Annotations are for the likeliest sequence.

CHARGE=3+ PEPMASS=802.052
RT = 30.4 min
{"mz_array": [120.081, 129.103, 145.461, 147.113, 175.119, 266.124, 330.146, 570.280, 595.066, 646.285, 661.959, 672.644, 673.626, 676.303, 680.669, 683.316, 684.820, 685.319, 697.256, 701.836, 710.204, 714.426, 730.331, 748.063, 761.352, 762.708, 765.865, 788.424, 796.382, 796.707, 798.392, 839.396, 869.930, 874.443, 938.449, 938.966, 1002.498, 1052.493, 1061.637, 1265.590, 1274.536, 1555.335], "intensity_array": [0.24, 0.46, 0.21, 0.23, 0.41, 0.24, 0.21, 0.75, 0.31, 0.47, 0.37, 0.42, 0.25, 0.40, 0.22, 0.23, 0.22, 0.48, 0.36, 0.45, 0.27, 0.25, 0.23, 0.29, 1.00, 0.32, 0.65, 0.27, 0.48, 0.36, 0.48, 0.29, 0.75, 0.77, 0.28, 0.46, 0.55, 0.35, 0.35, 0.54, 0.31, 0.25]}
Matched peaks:
y1: 175.119
y8: 761.352
y9: 874.443
y10: 1002.498
y11 2+: 570.280
y17 2+: 869.930
y18 2+: 938.449
b3: 330.146
b10: 1052.493
b12: 1265.590
b13 2+: 701.836
b14 2+: 765.865
p-NH3 3+: 796.382
int. QH: 266.124
immonium F: 120.081
Interpretation: [-17.0265]-QAFAQHGLTDNVHQIGSAQAGDR (0.90)
Modifications: cyclisation to pyroglutamate on the N-terminus; Molecular formula: C101H154N34O35; Calculated monoisotopic mass: 2403.1316 Da; Order taken from the database: Q1-F3, A4-Q5, G7-D10, N11-V12, G16-D22

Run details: Digested with trypsin. The spectra come from LTQ Orbitrap Elite, and fragmentation was by HCD.